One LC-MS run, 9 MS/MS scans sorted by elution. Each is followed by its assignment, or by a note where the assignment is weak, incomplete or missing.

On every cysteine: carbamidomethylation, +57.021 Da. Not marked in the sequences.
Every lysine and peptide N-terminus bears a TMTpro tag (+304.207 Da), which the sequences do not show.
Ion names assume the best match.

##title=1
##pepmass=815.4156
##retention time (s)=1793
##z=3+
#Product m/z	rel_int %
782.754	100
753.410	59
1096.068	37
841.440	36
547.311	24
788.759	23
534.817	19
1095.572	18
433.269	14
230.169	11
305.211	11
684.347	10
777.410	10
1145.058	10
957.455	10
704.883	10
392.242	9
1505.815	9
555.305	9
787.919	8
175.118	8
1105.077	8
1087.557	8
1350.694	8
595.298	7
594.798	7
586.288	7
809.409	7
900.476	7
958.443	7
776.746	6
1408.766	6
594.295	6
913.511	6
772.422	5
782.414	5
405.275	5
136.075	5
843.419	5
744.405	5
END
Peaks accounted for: y1 +R (175.118) | y7(2+) (534.817) | y10 +PQD (1408.766) | y10(2+) (704.883) | y11 +P (1505.815) | y11(2+) (753.410) | b1 +Q (433.269) | b2 +N (547.311) | b4 +PQ (772.422) | y11-H2O(2+) (744.405) | y12-H3PO4(2+) (787.919) | y14-H3PO4(2+) (900.476) | b5-H3PO4 (841.440) | a1 (405.275) | p-H3PO4(3+) (782.754) | p-H2O(3+) (809.409) | intact tag (305.211)
Matches:
- QNPQS[+79.9663]PPQDSSVTSKR (confidence 90%)
Modified residues: phosphorylation on S5; Protein's organism: Homo sapiens; Order taken from the database: P3-Q4, P7-D9, S10-K15

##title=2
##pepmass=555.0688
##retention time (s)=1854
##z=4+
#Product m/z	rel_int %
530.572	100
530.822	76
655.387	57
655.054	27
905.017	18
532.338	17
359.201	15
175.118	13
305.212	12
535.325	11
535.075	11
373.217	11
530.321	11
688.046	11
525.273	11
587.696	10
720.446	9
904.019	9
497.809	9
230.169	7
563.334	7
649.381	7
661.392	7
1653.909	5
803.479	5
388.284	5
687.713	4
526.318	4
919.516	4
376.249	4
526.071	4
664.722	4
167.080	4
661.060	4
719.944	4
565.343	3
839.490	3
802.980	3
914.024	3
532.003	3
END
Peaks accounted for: y1 +R (175.118) | y3 +PS (359.201) | b1 +A (376.249) | b4(2+) +GKE (497.809) | b7(3+) +PAK (532.338) | y5-H3PO4 (525.273) | y8-H3PO4(2+) (563.334) | p-H3PO4(4+) (530.572) | intact tag (305.212) | p-H3PO4(4+) M+1 (530.822)
Matches:
- AGKEPAKPS[+79.9663]PSR (confidence 90%)
Modified residues: phosphorylation on S9; Protein's organism: Homo sapiens; Order taken from the database: G2-E4, P5-K7, P8-S9, P10-S11

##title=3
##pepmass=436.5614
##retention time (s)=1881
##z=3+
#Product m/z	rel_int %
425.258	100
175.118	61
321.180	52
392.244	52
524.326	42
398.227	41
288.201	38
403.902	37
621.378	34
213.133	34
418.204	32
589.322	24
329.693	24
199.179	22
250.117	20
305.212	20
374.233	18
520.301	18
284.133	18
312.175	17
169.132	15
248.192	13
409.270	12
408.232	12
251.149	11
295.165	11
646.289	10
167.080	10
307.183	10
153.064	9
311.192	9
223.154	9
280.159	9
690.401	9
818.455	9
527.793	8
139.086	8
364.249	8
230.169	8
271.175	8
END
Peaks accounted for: y1 +R (175.118) | y2 +L (288.201) | y3 +H (425.258) | y3(2+) (213.133) | y4 +V (524.326) | y5 +P (621.378) | y5(2+) (311.192) | b1 +S (392.244) | b2 +Q (520.301) | y2-NH3 (271.175) | y3-NH3 (408.232) | y6-H3PO4 (690.401) | y7-H3PO4 (818.455) | b3-H3PO4 (589.322) | a1 (364.249) | p-H3PO4(3+) (403.902) | internal-HL-CO (223.154) | internal-HL (251.149) | intact tag (305.212)
Matches:
- SQS[+79.9663]PVHLR (confidence 99%)
Modified residues: phosphorylation on S3; Order taken from the database: none

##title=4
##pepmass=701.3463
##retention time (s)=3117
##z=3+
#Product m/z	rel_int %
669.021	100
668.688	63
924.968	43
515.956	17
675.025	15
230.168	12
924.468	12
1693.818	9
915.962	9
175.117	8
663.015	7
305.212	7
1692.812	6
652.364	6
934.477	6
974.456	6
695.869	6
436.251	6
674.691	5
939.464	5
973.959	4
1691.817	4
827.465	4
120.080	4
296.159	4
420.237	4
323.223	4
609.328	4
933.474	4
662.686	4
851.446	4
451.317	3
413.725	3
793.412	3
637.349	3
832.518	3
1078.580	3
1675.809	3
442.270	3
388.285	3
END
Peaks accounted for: y1 +R (175.117) | y5 (609.328) | b1 +D (420.237) | b11 (1693.818) | b11-H2O (1675.809) | p-H3PO4(3+) (668.688) | immonium F (120.080) | intact tag (305.212) | p-H3PO4(3+) M+1 (669.021)
Matches:
- DKESGGSGS[+79.9663]SLFSR (confidence 40%)
- DKESGGS[+79.9663]GSSLFSR (confidence 25%)
- DKES[+79.9663]GGSGSSLFSR (confidence 10%)
- DKESGGSGSS[+79.9663]LFSR (confidence 5%)
These differ only in where the modification sits.
Protein's organism: Homo sapiens

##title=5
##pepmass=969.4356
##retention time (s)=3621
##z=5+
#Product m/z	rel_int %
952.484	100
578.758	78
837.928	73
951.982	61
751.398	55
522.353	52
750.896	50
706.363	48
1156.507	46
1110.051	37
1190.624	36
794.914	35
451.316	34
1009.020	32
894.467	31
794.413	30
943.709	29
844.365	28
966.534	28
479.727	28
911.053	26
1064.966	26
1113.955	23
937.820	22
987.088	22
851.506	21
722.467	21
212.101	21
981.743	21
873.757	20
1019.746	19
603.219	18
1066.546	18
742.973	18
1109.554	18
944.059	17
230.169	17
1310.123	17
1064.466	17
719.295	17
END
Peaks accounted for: y1 +K (451.316) | y2 +A (522.353) | y4 +SI (722.467) | y5 +E (851.506) | y6 +D (966.534) | y8 +SH (1190.624) | y11(2+) +PNV (750.896) | y12(2+) +S (794.413) | y13(2+) +S (837.928) | y14(2+) +I (894.467) | y15(2+) +D (951.982) | y18(2+) +SDI (1109.554) | b4 (706.363) | b6(2+) +HD (479.727) | b8-H3PO4 (1156.507) | b8-H3PO4(2+) (578.758) | b12-H3PO4(2+) (844.365) | b17-H3PO4(2+) (1064.466) | internal-PN (212.101) | internal-PSSESD (603.219) | y11(2+) M+1 (751.398) | y12(2+) M+1 (794.914) | y15(2+) M+1 (952.484) | b17-H3PO4(2+) M+1 (1064.966) | y18(2+) M+1 (1110.051)
Matches:
- NTADHDES[+79.9663]PPRT[+79.9663]PTGNAPSSESDIDISSPNVSHDESIAK (confidence 85%)
Modified residues: phosphorylation on S8 and phosphorylation on T12; Order taken from the database: N1-D4, H5-D6, E7-E21, S22-I24, P29-V31, S32-H33, S36-I37

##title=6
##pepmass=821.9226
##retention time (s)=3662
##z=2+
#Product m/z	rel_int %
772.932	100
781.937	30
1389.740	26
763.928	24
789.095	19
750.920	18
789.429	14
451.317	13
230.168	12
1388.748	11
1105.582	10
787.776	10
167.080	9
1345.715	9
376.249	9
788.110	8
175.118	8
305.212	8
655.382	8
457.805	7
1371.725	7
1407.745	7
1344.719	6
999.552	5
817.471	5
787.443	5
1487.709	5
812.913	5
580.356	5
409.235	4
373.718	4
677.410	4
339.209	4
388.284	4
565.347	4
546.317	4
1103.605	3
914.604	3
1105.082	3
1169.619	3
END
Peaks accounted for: y1 +R (175.118) | y6 (655.382) | y10 (999.552) | b1 +A (376.249) | y12-H3PO4 (1169.619) | b3-H3PO4 (546.317) | p-H3PO4(2+) (772.932) | p-H2O(2+) (812.913) | intact tag (305.212)
Matches:
- ATS[+79.9663]GSSLPVGINR (confidence 65%)
- AT[+79.9663]SGSSLPVGINR (confidence 15%)
These differ only in where the modification sits.

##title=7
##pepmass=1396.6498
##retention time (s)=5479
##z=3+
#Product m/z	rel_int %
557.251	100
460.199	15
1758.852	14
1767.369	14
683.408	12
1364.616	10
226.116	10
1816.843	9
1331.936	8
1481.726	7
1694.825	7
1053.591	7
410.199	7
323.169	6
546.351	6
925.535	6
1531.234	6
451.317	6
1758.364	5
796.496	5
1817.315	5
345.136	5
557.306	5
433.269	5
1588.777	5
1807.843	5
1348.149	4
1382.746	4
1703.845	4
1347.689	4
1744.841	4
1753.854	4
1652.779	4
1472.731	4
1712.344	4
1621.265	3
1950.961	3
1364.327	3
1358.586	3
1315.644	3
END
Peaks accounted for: y4 (460.199) | y5 +P (557.251) | b1 +Q (433.269) | b2 +L (546.351) | b3 +H (683.408) | b4 +L (796.496) | b5 +E (925.535) | b7 +GA (1053.591) | b10 +SLE (1382.746) | y3-H2O (345.136) | b22-H3PO4(2+) (1481.726) | b27-H3PO4(2+) (1767.369) | b27-NH3(2+) (1807.843) | internal-QP (226.116) | internal-QPP (323.169) | internal-PPQS (410.199)
Matches:
- QLHLEGASLELS[+79.9663]DDDTESKTSDVNETQPPQSE (confidence 35%)
- QLHLEGASLELSDDDTES[+79.9663]KTSDVNETQPPQSE (confidence 20%)
- QLHLEGASLELSDDDTESKTS[+79.9663]DVNETQPPQSE (confidence 15%)
- QLHLEGASLELSDDDT[+79.9663]ESKTSDVNETQPPQSE (confidence 10%)
These differ only in where the modification sits.

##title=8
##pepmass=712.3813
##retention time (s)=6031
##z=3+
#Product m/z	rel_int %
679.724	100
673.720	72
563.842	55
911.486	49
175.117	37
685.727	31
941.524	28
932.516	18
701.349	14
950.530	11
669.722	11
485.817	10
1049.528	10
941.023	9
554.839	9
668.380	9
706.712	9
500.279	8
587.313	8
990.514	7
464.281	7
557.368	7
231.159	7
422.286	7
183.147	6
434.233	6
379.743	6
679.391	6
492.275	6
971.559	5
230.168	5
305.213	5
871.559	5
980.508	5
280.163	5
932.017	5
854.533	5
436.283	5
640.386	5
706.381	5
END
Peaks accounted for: y1 +R (175.117) | y4 +PLD (500.279) | y5 +S (587.313) | y6 +N (701.349) | y8 +PL (911.486) | b1(2+) +R (231.159) | b4(2+) +IPS (379.743) | b5 +I (871.559) | b5(2+) (436.283) | b6(2+) +V (485.817) | y9-H3PO4 (980.508) | b2-NH3 (557.368) | b5-NH3 (854.533) | b8-H3PO4(2+) (563.842) | p-H3PO4(3+) (679.724) | p-H2O(3+) (706.381) | p-NH3(3+) (706.712) | intact tag (305.213)
Matches:
- RIPSIVSS[+79.9663]PLNSPLDR (confidence 95%)
Modified residues: phosphorylation on S8; Protein's organism: Homo sapiens; Order taken from the database: I2-S4, S7-S8, P9-L10, P13-D15

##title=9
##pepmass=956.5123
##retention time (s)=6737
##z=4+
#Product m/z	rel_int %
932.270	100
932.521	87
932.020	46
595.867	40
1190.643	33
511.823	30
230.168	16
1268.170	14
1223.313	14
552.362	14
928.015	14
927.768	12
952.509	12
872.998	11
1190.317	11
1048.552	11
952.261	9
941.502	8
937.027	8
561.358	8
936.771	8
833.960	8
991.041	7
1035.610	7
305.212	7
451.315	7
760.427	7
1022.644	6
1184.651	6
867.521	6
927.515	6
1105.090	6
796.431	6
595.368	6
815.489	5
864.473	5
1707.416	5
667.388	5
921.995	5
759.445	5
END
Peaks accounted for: y1 +K (451.315) | y2 +T (552.362) | y3 +D (667.388) | y4 +E (796.431) | y8(2+) (760.427) | y9(2+) +F (833.960) | y11(2+) +SQ (941.502) | y12(2+) +V (991.041) | y13(2+) +D (1048.552) | y14(2+) +I (1105.090) | y17(2+) +PTQ (1268.170) | b4 (1022.644) | b4(2+) (511.823) | b5(2+) +V (561.358) | b10(2+) (864.473) | b11(2+) +D (921.995) | b6-H3PO4(2+) (595.867) | b10-H3PO4(2+) (815.489) | b11-H3PO4(2+) (872.998) | p-H3PO4(4+) (932.020) | p-NH3(4+) (952.261) | intact tag (305.212) | p-H3PO4(4+) M+1 (932.270) | p-H3PO4(4+) M+2 (932.521) | p-NH3(4+) M+1 (952.509)
Matches:
- KLGDVS[+79.9663]PTQIDVSQFGSFKEDTK (confidence 99%)
Modified residues: phosphorylation on S6; Protein's organism: Homo sapiens; Order taken from the database: K1-D4, P7-Q9, S13-Q14, G16-K19

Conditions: Species listed for the study: Homo sapiens and Bos taurus. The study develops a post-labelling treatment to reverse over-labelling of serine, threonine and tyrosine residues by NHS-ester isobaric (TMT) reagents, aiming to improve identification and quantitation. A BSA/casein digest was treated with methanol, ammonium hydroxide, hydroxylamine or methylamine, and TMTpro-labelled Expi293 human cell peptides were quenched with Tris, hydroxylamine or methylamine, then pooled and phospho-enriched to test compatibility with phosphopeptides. Sample conditions: strain: Expi293; material: cell line tryptic peptides; treatment: pooled quench conditions; extract: phosphopeptide enriched (Zr IMAC); pooled channels: Tris, hydroxylamine, methylamine quench. The proteins had been digested by trypsin. Fragmentation was carried out by HCD, with Orbitrap Ascend as the instrument.